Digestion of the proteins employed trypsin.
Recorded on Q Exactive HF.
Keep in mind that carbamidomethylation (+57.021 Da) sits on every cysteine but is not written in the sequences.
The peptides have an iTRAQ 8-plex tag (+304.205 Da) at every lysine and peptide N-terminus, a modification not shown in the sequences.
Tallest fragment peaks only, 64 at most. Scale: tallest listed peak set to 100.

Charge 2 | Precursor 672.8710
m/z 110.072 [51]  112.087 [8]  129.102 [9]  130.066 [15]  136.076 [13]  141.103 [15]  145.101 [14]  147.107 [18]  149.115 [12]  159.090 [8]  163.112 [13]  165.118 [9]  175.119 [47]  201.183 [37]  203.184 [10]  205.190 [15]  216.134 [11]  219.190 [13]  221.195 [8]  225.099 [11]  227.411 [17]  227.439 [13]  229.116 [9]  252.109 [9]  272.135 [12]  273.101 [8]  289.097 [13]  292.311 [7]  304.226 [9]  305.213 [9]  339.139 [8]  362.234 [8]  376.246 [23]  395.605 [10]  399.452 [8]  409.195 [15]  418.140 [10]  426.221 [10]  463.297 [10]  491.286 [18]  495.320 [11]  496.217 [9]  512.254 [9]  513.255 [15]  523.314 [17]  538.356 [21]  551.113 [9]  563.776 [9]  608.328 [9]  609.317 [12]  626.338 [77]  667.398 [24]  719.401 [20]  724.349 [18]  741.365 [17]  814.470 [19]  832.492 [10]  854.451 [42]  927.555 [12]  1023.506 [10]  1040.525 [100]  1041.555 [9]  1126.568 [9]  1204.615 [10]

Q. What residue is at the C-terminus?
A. Arginine, written R.

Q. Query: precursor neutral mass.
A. 1343.727 Da, from (m/z − 1.00728) × 2.

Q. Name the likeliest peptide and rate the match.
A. WLDLSHNR
Chance of being right: 99%

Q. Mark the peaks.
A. 110.072 [immonium H], 112.087 [immonium R-NH3], 159.090 [immonium W], 175.119 [y1+], 272.135 [y2-NH3+], 305.213 [cleaved tag], 339.139 [int. SHN], 409.195 [y3-NH3+], 426.221 [y3+], 463.297 [a1+], 491.286 [b1+], 513.255 [y4+], 608.328 [y5-H2O+], 609.317 [y5-NH3+], 626.338 [y5+], 719.401 [b3+], 724.349 [y6-NH3+], 741.365 [y6+], 814.470 [b4-H2O+], 832.492 [b4+], 854.451 [y7+]

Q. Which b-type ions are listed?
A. b1, b3 and b4.